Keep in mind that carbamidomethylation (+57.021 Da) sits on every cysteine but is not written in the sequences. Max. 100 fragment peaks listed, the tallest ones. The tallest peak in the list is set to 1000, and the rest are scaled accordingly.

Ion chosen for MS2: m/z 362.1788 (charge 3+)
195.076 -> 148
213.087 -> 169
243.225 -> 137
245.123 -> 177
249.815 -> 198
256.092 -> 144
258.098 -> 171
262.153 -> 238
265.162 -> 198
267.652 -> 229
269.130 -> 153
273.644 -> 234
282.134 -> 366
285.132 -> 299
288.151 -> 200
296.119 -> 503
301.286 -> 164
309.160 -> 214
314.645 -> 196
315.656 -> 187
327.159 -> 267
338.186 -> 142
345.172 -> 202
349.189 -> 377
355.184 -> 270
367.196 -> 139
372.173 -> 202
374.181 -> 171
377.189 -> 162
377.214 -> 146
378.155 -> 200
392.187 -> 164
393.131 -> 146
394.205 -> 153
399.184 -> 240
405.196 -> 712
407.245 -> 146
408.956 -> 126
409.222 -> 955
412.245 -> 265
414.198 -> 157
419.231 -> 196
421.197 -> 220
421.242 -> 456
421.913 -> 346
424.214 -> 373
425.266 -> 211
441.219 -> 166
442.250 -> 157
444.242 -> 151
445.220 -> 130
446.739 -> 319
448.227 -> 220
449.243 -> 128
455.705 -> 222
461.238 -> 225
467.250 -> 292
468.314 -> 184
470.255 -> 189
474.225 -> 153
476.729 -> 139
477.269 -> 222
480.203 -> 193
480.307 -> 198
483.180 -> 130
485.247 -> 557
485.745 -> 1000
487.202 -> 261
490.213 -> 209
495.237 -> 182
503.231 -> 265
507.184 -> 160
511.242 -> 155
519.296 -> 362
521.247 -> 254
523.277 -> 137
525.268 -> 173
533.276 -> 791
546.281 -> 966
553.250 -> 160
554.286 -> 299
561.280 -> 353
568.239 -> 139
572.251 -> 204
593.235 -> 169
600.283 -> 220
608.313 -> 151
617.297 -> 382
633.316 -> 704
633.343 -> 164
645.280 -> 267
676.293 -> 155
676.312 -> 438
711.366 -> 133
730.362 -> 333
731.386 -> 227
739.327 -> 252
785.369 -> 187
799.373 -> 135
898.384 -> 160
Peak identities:
y2+: 338.19
y6+: 799.37
b4+: 485.25
b5+: 600.28
b6++: 374.18
b7++: 455.71
y5-H2O++: 327.16
b2-NH3+: 269.13
First choice: REQADFYR (90%)
PTMs: none
Molecular formula: C47H69N15O15
Monoisotopic mass: 1083.5098 Da
Error: +4.4 ppm
Explained intensity: 7%
Backbone bonds with an ion: 5 of 7
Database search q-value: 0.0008
Precursor neutral mass: 1083.515 Da
Residues whose order the peaks leave open: R1-E2, Q3-A4

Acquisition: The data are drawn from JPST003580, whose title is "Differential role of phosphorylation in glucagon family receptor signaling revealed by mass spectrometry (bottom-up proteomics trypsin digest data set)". The material is from Homo sapiens. Protease: trypsin.